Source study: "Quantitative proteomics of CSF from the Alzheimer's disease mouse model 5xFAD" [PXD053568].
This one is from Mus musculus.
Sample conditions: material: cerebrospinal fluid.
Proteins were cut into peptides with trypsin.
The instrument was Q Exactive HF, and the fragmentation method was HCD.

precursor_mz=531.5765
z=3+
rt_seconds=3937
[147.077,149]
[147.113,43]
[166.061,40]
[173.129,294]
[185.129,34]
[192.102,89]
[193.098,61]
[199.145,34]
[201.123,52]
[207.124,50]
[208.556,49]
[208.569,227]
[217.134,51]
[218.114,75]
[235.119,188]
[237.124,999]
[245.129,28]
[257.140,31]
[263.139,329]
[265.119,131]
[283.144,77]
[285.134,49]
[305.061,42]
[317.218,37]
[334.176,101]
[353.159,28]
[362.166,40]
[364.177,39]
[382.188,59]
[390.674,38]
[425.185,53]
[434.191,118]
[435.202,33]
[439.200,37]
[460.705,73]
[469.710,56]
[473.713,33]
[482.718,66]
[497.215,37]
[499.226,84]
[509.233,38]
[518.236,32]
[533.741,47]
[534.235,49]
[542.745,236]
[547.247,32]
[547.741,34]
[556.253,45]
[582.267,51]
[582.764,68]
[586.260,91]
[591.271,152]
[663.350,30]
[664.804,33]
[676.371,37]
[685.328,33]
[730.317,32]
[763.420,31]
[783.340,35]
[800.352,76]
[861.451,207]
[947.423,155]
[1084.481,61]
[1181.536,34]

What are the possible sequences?
TYFPHFDVSHGSAQ (prob. 99%)

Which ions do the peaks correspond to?
147.08  y(1)
207.12  PH-CO internal
217.13  FP-CO internal
218.11  y(2)
235.12  PH internal
237.12  a(2)
245.13  FP internal
257.14  HF-CO internal
265.12  b(2)
285.13  HF internal
353.16  HGSA internal
362.17  y(4)
382.19  FPH internal
497.22  PHFD internal
499.23  y(5)
533.74  y(10)-H2O^2
534.24  y(10)-NH3^2
542.75  y(10)^2
582.27  y(11)-H2O^2
582.76  y(11)-H2O^2 13C
586.26  y(6)
591.27  y(11)^2
664.80  y(12)^2
685.33  y(7)
800.35  y(8)
947.42  y(9)
1084.48  y(10)
1181.54  y(11)

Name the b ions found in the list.
b2.